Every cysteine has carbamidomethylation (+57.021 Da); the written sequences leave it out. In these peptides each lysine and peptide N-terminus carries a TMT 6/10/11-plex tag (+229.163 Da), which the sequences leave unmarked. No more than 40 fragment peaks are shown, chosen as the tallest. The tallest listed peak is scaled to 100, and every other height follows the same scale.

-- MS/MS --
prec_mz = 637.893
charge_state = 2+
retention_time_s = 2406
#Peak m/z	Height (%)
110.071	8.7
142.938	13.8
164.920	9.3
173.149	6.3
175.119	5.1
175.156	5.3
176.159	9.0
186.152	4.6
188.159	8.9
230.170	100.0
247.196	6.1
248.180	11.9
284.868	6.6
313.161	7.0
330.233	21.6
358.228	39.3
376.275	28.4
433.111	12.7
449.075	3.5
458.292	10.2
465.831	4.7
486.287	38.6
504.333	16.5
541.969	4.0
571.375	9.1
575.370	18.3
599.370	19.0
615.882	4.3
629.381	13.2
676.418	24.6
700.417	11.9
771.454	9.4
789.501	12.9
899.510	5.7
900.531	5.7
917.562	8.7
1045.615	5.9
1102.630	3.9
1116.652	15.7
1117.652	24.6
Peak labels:
376.28 y1
504.33 y2
575.37 y3
676.42 y4
789.50 y5
917.56 y6
358.23 b1
486.29 b2
599.37 b3
700.42 b4
771.45 b5
899.51 b6
900.53 y6-NH3
330.23 a1
458.29 a2
571.38 a3
629.38 precursor-NH3^2+
230.17 whole tag
What it could be:
* QQITAQK (0.99)
Elemental formula: C50[13C]8H101N13[15N]2O16
Monoisotopic mass: 1273.7760 Da
Explained intensity: 68%
Bond coverage: 6 of 6
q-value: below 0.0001
Measured neutral mass: 1273.771 Da
Stretches of unproven order: none

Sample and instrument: Source species: Mus musculus. Affinity purification of biotin-tagged PI3K p110δ from primary mouse CD4+ T cells, compared with control purifications from BirA-only mice, identifies the p110δ interactome. Purifications from unstimulated and TCR-stimulated cells were compared, and the interactome of naïve CD4+ T cells was compared with that of IL-2-expanded T cell blasts. Three independent experiments were TMT10plex-labelled and pooled. Experimental condition: material: CD4+ T cell blasts; extract: streptavidin affinity purification; mixed: p110δ-AviTag vs control pull-down, unstimulated vs TCR-stimulated. The proteins were cleaved with trypsin. How were the spectra acquired? On Q Exactive Plus, using HCD.